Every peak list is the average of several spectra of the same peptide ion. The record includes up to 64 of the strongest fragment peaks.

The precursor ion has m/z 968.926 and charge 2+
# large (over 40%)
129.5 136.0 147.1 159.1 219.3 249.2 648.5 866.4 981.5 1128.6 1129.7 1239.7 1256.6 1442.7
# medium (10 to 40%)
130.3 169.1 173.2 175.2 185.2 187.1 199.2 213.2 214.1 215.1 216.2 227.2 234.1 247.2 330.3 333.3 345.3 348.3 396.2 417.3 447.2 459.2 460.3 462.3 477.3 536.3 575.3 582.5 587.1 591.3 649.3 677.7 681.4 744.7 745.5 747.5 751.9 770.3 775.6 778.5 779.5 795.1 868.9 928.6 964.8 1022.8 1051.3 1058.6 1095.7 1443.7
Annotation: y1 +K = 147.1 | y2 +S = 234.1 | y3 +V = 333.3 | y4 +E = 462.3 | y5 +E = 591.3 | y6 +G = 648.5 | y7 +M = 779.5 | y8 +S = 866.4 | y9 +D = 981.5 | y10 +F = 1128.6 | y11 +Q = 1256.6 | y12 +W = 1442.7 | b2 +VF = 247.2 | b3 +T = 348.3 | b5 +M[Oxidation]W = 681.4 | y2-H2O = 216.2 | b3-H2O = 330.3 | b4-H2O = 477.3 | a2 = 219.3 | a7 = 928.6 | immonium W = 159.1 | y6 iso1 = 649.3 | y10 iso1 = 1129.7 | y12 iso1 = 1443.7
Top candidate: VFTM[Oxidation]WQFDSMGEEVSK - 99%
Modifications: oxidation on M4
Monoisotopic mass: 1935.8383 Da

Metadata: The specimen is from Zea mays. The experiment used HCD for fragmentation. Expect fragment mass errors of up to 0.5 m/z.